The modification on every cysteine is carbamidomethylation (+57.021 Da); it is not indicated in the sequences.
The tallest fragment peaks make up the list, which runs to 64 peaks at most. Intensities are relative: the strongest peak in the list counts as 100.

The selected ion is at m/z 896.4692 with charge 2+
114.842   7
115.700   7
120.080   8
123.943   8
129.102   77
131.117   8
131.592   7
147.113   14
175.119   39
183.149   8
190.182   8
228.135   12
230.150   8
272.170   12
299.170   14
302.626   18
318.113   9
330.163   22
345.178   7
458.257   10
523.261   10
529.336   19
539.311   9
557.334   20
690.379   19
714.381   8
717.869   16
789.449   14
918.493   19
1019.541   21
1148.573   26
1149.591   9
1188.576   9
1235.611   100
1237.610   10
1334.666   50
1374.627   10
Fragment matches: 175.119 -> y1; 690.379 -> y6; 789.449 -> y7; 918.493 -> y8; 1019.541 -> y9; 1148.573 -> y10; 1235.611 -> y11; 1334.666 -> y12; 230.150 -> b2; 345.178 -> b3; 458.257 -> b4; 557.334 -> b5; 539.311 -> b5-H2O; 529.336 -> a5; 330.163 -> internal TDL
Candidates, best first:
- KTDLVSETEVSSLVER (99%)
Formula: C75H130N20O30
Precursor error: -1.3 ppm
Bonds covered: 10 of 15
Species: Brachypodium distachyon
Precursor neutral mass: 1790.924 Da
Peptide ends: one end was not made by the enzyme

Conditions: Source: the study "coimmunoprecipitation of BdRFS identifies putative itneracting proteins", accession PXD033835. Sample from Brachypodium distachyon. Experimental condition: material: leaf; health: healthy; extract: co-immunoprecipitation eluate, in-gel trypsin digest. The proteins underwent trypsin digestion. Recorded on Q Exactive HF. Charge deconvolution was applied to those fragments whose charge was readable.